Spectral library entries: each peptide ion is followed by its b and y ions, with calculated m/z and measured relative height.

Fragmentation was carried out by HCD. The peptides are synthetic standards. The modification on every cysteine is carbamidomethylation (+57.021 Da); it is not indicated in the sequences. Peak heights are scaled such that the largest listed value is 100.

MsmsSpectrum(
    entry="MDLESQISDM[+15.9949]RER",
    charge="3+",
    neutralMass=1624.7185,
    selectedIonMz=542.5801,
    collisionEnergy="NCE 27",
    productMz=np.array([175.1190, 247.0747, 304.1527, 360.1588, 405.1822, 461.7242, 489.2014, 525.7535, 569.2695, 607.2980, 633.7908, 690.3328, 747.8463]),
    rel_int=np.array([3, 27, 5, 6, 3, 2, 2, 6, 48, 3, 51, 86, 100]),
    ion=["y1+", "b2+", "y4++", "b3+", "y6++", "y7++", "b4+", "y8++", "y9++", "y4+", "y10++", "y11++", "y12++"]
)

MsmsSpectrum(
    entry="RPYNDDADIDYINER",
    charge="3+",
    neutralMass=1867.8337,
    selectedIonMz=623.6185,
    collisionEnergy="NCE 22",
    productMz=np.array([175.1190, 254.1611, 266.1479, 304.1616, 347.6796, 381.1643, 405.1931, 416.6828, 417.2245, 418.2045, 461.7351, 474.1963, 519.2485, 530.7383, 531.2885, 588.2518, 646.2944, 669.7941, 694.3519, 726.3255, 726.8155, 761.3213, 809.3788, 832.3584, 922.4629, 947.3854, 1037.4899, 1060.4694, 1108.5270, 1175.4963, 1338.5808]),
    rel_int=np.array([3, 5, 1, 3, 10, 8, 7, 9, 1, 36, 11, 46, 2, 16, 44, 32, 3, 11, 45, 3, 3, 13, 100, 15, 11, 90, 8, 9, 1, 20, 5]),
    ion=["y1+", "b2+", "y4++", "y2+", "y5++", "b6++", "y6++", "b7++", "b3+", "y3+", "y7++", "b8++", "y8++", "b9++", "y4+", "b10++", "b5+", "y11++", "y5+", "b12++", "y12++", "b6+", "y6+", "b7+", "y7+", "b8+", "y8+", "b9+", "y9+", "b10+", "y11+"]
)

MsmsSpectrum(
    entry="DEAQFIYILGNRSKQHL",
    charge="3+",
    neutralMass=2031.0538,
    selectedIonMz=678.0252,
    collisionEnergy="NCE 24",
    productMz=np.array([245.0768, 269.1608, 316.1139, 397.2194, 444.1725, 470.2596, 526.8016, 583.3436, 591.2409, 612.3464, 664.8753, 704.3250, 721.4174, 794.9515, 858.9808, 894.4994, 939.5119, 1052.5959]),
    rel_int=np.array([75, 8, 24, 2, 14, 8, 9, 11, 10, 1, 52, 3, 54, 100, 42, 56, 4, 2]),
    ion=["b2+", "y2+", "b3+", "y3+", "b4+", "y8++", "y9++", "y10++", "b5+", "y5+", "y11++", "b6+", "y12++", "y13++", "y14++", "y15++", "y8+", "y9+"]
)

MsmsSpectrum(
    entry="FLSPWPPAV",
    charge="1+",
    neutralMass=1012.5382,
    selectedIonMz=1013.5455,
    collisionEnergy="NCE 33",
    productMz=np.array([189.1234, 261.1598, 286.1761, 348.1918, 383.2289, 445.2445, 631.3239, 728.3766]),
    rel_int=np.array([1, 1, 17, 1, 100, 2, 1, 1]),
    ion=["y2+", "b2+", "y3+", "b3+", "y4+", "b4+", "b5+", "b6+"]
)

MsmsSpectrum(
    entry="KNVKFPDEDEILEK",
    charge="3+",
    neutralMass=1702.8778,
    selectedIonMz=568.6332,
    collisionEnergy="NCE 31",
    productMz=np.array([147.1128, 276.1554, 309.1921, 342.2136, 357.7185, 389.2395, 415.2320, 470.3085, 479.7533, 502.3235, 537.2667, 544.2613, 601.7880, 617.3770, 617.7955, 631.3661, 681.8430, 746.3931, 779.3934, 829.4567, 875.4357, 958.4993, 990.4626, 1087.5154, 1202.5688]),
    rel_int=np.array([34, 24, 4, 3, 8, 44, 8, 29, 4, 31, 6, 90, 6, 100, 4, 36, 4, 60, 5, 18, 70, 4, 54, 37, 5]),
    ion=["y1+", "y2+", "b5++", "b3+", "b6++", "y3+", "b7++", "b4+", "b8++", "y4+", "b9++", "y9++", "b10++", "b5+", "y10++", "y5+", "y11++", "y6+", "b13++", "b7+", "y7+", "b8+", "y8+", "y9+", "b10+"]
)

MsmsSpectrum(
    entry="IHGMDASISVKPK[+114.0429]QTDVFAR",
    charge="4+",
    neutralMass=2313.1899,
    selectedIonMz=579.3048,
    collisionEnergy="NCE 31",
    productMz=np.array([175.1190, 246.1561, 251.1503, 308.1717, 356.6578, 393.2245, 456.7158, 492.2929, 534.9703, 570.2975, 588.3120, 607.3198, 625.2762, 652.3595, 701.8937, 708.3675, 712.3083, 734.3759, 745.4097, 801.9517, 825.3923, 836.4261, 845.4678, 880.9863, 938.4998, 1078.5640, 1175.6167]),
    rel_int=np.array([5, 2, 20, 3, 3, 16, 2, 25, 2, 5, 57, 20, 25, 44, 13, 24, 52, 5, 100, 16, 5, 7, 8, 3, 4, 3, 39]),
    ion=["y1+", "y2+", "b2+", "b3+", "b7++", "y3+", "b9++", "y4+", "y13+++", "b11++", "y9++", "y5+", "b6+", "y10++", "y11++", "y6+", "b7+", "y19+++", "y12++", "y13++", "b8+", "y7+", "y14++", "y15++", "y16++", "y8+", "y9+"]
)

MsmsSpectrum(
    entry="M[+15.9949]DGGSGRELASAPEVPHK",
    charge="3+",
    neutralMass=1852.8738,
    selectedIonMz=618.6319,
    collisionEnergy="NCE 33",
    productMz=np.array([147.1128, 263.0696, 284.1717, 320.0911, 353.6978, 381.2245, 389.2163, 403.6585, 460.2005, 480.2929, 495.7191, 539.2351, 574.7537, 609.3355, 695.8755, 706.3882, 739.3915, 767.9023, 777.4254, 796.4130, 806.3098, 853.9265, 864.4574, 919.3938, 935.4945, 990.4309, 1077.4629, 1148.5001]),
    rel_int=np.array([10, 26, 14, 6, 48, 100, 4, 9, 10, 18, 8, 5, 1, 7, 4, 73, 5, 12, 8, 44, 5, 22, 15, 4, 10, 7, 2, 10]),
    ion=["y1+", "b2+", "y2+", "b3+", "y6++", "y3+", "y7++", "b8++", "b9++", "y4+", "b10++", "b11++", "b12++", "y5+", "y13++", "y6+", "y14++", "y15++", "y7+", "y16++", "b8+", "y17++", "y8+", "b9+", "y9+", "b10+", "b11+", "b12+"]
)

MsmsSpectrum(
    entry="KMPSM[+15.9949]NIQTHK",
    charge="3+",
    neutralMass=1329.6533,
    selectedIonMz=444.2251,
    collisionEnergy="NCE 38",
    productMz=np.array([147.1128, 260.1427, 284.1717, 385.2194, 444.2275, 513.2780, 536.2662, 591.2629, 626.3621, 705.3058, 740.4050]),
    rel_int=np.array([64, 27, 100, 73, 27, 50, 9, 18, 32, 9, 23]),
    ion=["y1+", "b2+", "y2+", "y3+", "b4+", "y4+", "y9++", "b5+", "y5+", "b6+", "y6+"]
)

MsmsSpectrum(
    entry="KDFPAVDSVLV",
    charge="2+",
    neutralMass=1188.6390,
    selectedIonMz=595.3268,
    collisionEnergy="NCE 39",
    productMz=np.array([118.0863, 231.1703, 244.1292, 329.6816, 387.1951, 391.1976, 430.7111, 488.2504, 532.2977, 559.2875, 631.3661, 658.3559, 773.3828, 860.4149, 959.4833, 1072.5674]),
    rel_int=np.array([40, 100, 18, 5, 3, 38, 5, 6, 1, 61, 3, 50, 47, 57, 41, 3]),
    ion=["y1+", "y2+", "b2+", "b6++", "b7++", "b3+", "b8++", "b4+", "y5+", "b5+", "y6+", "b6+", "b7+", "b8+", "b9+", "b10+"]
)

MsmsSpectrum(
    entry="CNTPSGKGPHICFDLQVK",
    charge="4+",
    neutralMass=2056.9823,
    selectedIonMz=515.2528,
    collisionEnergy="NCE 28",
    productMz=np.array([147.1128, 246.1812, 275.0808, 346.1591, 374.2398, 376.1285, 437.1974, 455.2286, 481.2589, 487.3239, 500.2660, 518.7351, 524.5625, 529.2767, 561.6276, 575.2771, 580.3000, 595.3102, 602.3508, 628.8264, 655.2924, 657.3372, 721.3846, 749.4192, 749.8954, 786.3401, 793.4114, 841.9378, 906.9114, 909.4499, 1022.5339]),
    rel_int=np.array([44, 28, 50, 14, 11, 33, 8, 14, 3, 47, 6, 44, 22, 14, 100, 11, 28, 86, 42, 8, 6, 58, 11, 58, 31, 33, 36, 42, 3, 67, 14]),
    ion=["y1+", "y2+", "b2+", "b10+++", "y3+", "b3+", "b12+++", "y7++", "y12+++", "y4+", "y13+++", "b10++", "b14+++", "y14+++", "y15+++", "b11++", "y9++", "y16+++", "y5+", "y10++", "b12++", "y11++", "y12++", "y6+", "y13++", "b14++", "y14++", "y15++", "b16++", "y7+", "y8+"]
)

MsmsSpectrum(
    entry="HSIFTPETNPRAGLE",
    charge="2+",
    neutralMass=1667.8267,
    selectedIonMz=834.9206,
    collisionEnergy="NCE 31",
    productMz=np.array([148.0604, 225.0982, 338.1823, 485.2507, 542.2751, 586.2984, 592.7990, 642.3569, 756.3999, 857.4476, 913.4414, 986.4902, 1027.4844, 1083.5430, 1184.5906, 1331.6591, 1444.7430, 1531.7751]),
    rel_int=np.array([4, 100, 38, 22, 6, 19, 2, 10, 4, 11, 2, 3, 2, 86, 29, 39, 23, 12]),
    ion=["y1+", "b2+", "b3+", "b4+", "y10++", "b5+", "y11++", "y6+", "y7+", "y8+", "b8+", "y9+", "b9+", "y10+", "y11+", "y12+", "y13+", "y14+"]
)